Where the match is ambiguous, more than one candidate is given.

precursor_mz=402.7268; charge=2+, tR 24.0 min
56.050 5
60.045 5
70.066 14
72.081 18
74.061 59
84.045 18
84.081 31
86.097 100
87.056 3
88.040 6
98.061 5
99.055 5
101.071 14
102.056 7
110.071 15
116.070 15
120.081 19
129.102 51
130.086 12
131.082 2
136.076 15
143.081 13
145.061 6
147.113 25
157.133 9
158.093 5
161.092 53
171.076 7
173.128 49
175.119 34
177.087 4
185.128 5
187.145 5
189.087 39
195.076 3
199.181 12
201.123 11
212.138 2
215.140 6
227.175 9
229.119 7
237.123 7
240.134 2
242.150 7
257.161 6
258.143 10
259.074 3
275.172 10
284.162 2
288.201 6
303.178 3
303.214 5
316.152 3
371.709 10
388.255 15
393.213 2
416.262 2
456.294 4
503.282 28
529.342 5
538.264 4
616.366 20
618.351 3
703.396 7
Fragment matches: 147.113 is y1 +K; 275.172 is y2 +Q; 388.255 is y3 +L; 503.282 is y4 +D; 616.366 is y5 +I; 703.396 is y6 +S; 189.087 is b2 +TS; 129.102 is y1-18; 130.086 is y1-17; 257.161 is y2-18; 258.143 is y2-17; 171.076 is b2-18; 284.162 is b3-18; 74.061 is a1; 161.092 is a2; 173.128 is int. SI-28; 201.123 is int. SI; 229.119 is int. ID; 242.150 is int. LQ; 316.152 is int. SID; 60.045 is imm. S; 84.045 is imm. Q-17; 84.081 is imm. K-17; 86.097 is imm. L/I; 88.040 is imm. D; 101.071 is imm. Q
Interpretation: TSIDLQK (confidence 99%)
Elemental formula: C34H61N9O13
Monoisotopic mass: 803.4389 Da
Bond coverage: 6 of 6
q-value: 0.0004

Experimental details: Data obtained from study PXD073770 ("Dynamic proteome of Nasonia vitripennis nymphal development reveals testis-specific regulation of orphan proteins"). Sample from Nasonia vitripennis. Digestion enzyme: trypsin. Spectra from Q Exactive HF.